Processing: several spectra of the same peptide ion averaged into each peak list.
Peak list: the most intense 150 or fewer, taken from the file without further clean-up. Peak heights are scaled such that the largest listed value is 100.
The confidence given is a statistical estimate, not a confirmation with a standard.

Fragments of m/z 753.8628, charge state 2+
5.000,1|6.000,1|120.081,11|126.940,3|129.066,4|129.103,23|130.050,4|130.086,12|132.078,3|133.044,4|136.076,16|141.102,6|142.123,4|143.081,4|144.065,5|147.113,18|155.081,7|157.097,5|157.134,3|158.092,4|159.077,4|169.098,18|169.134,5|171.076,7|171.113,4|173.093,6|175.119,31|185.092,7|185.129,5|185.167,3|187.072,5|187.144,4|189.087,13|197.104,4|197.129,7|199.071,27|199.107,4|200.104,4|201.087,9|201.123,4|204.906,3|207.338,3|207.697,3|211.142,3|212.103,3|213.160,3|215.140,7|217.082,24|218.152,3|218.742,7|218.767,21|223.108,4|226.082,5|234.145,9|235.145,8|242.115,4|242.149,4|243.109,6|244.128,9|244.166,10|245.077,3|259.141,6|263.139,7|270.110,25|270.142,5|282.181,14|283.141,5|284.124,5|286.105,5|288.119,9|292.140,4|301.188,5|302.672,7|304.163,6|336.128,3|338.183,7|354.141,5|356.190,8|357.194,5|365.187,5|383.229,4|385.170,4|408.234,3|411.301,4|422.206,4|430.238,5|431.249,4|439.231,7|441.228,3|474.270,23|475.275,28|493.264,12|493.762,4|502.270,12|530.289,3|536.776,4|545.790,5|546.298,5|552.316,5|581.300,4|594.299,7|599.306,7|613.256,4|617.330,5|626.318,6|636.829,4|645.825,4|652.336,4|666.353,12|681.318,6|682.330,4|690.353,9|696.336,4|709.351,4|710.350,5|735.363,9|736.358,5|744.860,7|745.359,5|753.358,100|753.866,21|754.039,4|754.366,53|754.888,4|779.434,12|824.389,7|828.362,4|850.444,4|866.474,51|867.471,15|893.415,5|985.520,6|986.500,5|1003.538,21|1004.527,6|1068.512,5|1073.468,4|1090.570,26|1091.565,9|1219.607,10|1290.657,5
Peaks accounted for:
y1 +R	175.12
y2 +Y	338.18
y3 +T	439.23
y4 +L	552.32
y5 +N	666.35
y6 +L	779.43
y7 +S	866.47
y8 +H	1003.54
y8++	502.27
y9 +S	1090.57
y9++	545.79
y10 +E	1219.61
y11 +A	1290.66
y11++	645.83
b2 +DT	217.08
b3 +A	288.12
b10	1068.51
y1-NH3	158.09
y3-NH3	422.21
y8-H2O	985.52
y8-NH3	986.50
y8-H2O++	493.26
y9-H2O++	536.78
y11-H2O++	636.83
b2-H2O	199.07
b3-H2O	270.11
a2	189.09
precursor-H2O++	744.86
precursor++	753.87
int(TA-H2O)	155.08
int(TA)	173.09
int(LT-CO)	187.14
int(LT-H2O)	197.13
int(AE)	201.09
int(SL)	201.12
int(LT)	215.14
int(ESH-H2O)	336.13
int(ESH)	354.14
Y immonium	136.08
y8-H2O++ M+1	493.76
y9++ M+1	546.30
precursor-H2O++ M+1	745.36
y7 M+1	867.47
y8 M+1	1004.53
y9 M+1	1091.57
Peptide candidates: {"DTAESHSLNLTYR": "99%"}
Modifications: none | Molecular formula: C63H99N19O24 | Matched intensity: 40% | Protein match: Endoribonuclease YbeY (ybeY, P0A898) | Residues: 47-59

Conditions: Source organism: Escherichia coli. Fragmentation by HCD.